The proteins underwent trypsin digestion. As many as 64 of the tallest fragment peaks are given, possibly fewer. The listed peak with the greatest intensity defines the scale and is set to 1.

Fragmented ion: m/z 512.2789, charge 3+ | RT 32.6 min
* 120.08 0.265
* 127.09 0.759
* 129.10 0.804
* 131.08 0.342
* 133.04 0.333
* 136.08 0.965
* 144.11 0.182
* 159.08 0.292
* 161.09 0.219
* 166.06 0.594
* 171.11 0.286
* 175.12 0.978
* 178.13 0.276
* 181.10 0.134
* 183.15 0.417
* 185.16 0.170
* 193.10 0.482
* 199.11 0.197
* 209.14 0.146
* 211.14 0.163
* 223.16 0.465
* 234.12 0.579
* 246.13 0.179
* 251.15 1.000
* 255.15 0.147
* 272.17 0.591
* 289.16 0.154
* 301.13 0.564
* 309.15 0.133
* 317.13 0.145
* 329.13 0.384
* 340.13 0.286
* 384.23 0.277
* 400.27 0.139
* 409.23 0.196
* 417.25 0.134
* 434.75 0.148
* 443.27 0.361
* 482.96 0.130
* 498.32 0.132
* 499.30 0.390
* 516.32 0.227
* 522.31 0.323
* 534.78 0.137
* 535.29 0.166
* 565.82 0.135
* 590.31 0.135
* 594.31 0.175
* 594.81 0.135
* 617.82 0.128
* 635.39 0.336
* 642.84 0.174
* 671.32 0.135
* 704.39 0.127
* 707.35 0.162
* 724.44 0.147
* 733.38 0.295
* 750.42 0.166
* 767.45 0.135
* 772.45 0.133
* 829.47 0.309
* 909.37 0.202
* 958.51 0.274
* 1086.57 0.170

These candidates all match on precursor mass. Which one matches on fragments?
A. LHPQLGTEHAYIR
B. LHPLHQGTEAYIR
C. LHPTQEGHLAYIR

It is C, LHPTQEGHLAYIR.

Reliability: 90%
Assignments:
y1+ 175.12
y4+ 522.31
y5+ 635.39
y6+ 772.45
y7+ 829.47
y8+ 958.51
y9+ 1086.57
y10++ 594.31
y11++ 642.84
b2+ 251.15
b5++ 289.16
y9-H2O++ 534.78
a2+ 223.16
imm. Y 136.08
y9-H2O++ iso1 535.29